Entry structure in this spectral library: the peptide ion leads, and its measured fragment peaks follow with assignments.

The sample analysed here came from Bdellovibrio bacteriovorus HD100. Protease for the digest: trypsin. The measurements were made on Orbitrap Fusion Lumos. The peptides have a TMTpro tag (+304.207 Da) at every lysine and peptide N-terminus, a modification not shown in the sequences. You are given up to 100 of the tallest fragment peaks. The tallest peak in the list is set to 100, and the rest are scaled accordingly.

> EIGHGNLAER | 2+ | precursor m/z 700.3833
221.085|1; 226.815|7; 226.831|4; 230.170|3; 232.177|2; 239.094|2;
285.156|2 (int(GNL)); 304.161|2 (y2); 305.215|3 (whole tag); 355.069|2; 358.171|1 (y3-17); 371.214|3;
375.198|3 (y3); 399.725|4 (b5^2); 406.264|3 (a1); 434.258|21 (b1); 442.750|3; 456.746|21 (b6^2);
457.240|4; 479.236|2; 488.282|3 (y4); 490.285|2; 491.280|1; 499.290|4;
513.288|12 (b7^2); 519.347|2 (a2); 526.297|2; 547.340|7 (b2); 548.806|5 (b8^2); 550.272|1;
580.286|1; 585.299|4 (y5-17); 602.326|2 (y5); 604.365|6 (b3); 613.328|4 (b9^2); 659.345|7 (y6);
663.355|2; 670.367|3; 683.362|1; 691.379|8 (p-18^2); 691.872|9 (p-17^2); 713.427|3 (a4);
741.423|5 (b4); 749.383|2; 779.382|2 (y7-17); 792.395|1; 793.395|1; 796.403|6 (y7);
798.442|1 (b5); 836.404|2 (y8-17); 853.425|18 (y8); 864.429|2; 912.488|4 (b6); 949.478|2 (y9-17);
966.510|25 (y9); 1025.570|3 (b7); 1064.515|4; 1070.532|2; 1081.522|1; 1082.528|2;
1095.558|5; 1096.594|3; 1149.570|2; 1161.572|1; 1167.589|8; 1170.600|6;
1178.586|2; 1185.594|1; 1221.599|19; 1227.619|10; 1238.623|100; 1243.641|37;
1244.643|45
Conf.: 0.99

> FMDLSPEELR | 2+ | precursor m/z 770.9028
215.102|9; 226.812|22; 226.828|44; 228.133|7; 230.169|13; 270.107|15;
286.139|6; 287.134|10; 288.202|30 (y2); 299.171|7; 305.213|19 (whole tag); 343.214|29;
352.219|34; 356.144|11; 369.176|8; 388.287|6; 392.246|30; 401.753|50;
417.244|11 (y3); 451.319|64; 452.281|14 (b1); 459.265|27; 494.785|17; 536.304|42;
536.804|45; 545.309|15; 571.822|20; 572.327|44; 580.362|46; 590.346|61;
626.314|15 (y5-17); 629.343|9; 643.341|10 (y5); 651.398|55; 675.435|10; 694.389|22;
694.892|31; 698.349|30 (b3); 703.430|100; 721.890|5; 722.434|30; 730.374|9 (y6);
802.498|45; 811.431|16 (b4); 833.465|7; 843.455|80 (y7); 851.476|28; 880.452|7 (b5-18);
898.464|24 (b5); 917.525|34; 922.515|28; 958.483|9 (y8); 988.564|20; 1072.615|4;
1089.510|7; 1090.628|6; 1094.010|3; 1124.554|7 (b7); 1132.612|4; 1156.091|4;
1236.584|7; 1253.604|8 (b8); 1274.689|7; 1363.644|6; 1368.653|9; 1379.661|52;
1381.662|31; 1384.677|35; 1385.677|47; 1412.676|4
Conf.: 0.99

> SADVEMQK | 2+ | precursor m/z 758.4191
226.808|2; 226.821|35; 230.170|19; 232.176|8; 233.179|11; 294.693|2;
299.061|5; 305.214|20 (whole tag); 359.028|3; 364.252|2 (a1); 374.234|1; 388.287|9;
392.246|25 (b1); 398.165|1; 419.242|2; 435.286|3 (a2); 445.272|2 (b2-18); 450.317|3;
451.319|52 (y1); 463.192|4; 463.282|16 (b2); 477.046|2; 481.204|4; 481.294|2;
549.282|2; 552.242|2; 561.367|3 (y2-18); 562.356|7 (y2-17); 577.307|2; 578.309|82 (b3);
579.377|30 (y2); 587.375|3; 588.378|9; 645.752|2; 649.380|3 (a4); 677.306|2;
677.378|29 (b4); 683.340|2; 685.276|3; 701.465|3; 710.344|3; 710.418|45 (y3);
749.412|10 (p-18^2); 777.392|3; 778.432|7; 806.420|65 (b5); 821.448|3 (y4-18); 839.461|31 (y4);
892.403|2; 909.470|6 (a6); 937.460|37 (b6); 938.531|36 (y5); 947.532|2; 954.488|8;
964.450|2; 1037.527|5 (a7); 1050.487|2; 1051.491|3; 1053.553|11 (y6); 1057.513|2;
1065.517|37 (b7); 1083.524|10; 1122.531|3; 1124.593|12 (y7); 1193.572|2; 1195.554|4;
1199.570|2; 1203.583|2; 1205.599|2; 1211.623|15; 1268.648|2; 1283.659|9;
1286.669|12; 1287.654|2; 1337.676|15; 1343.689|10; 1354.697|80; 1355.694|100;
1359.711|60; 1361.712|62
Conf.: 0.99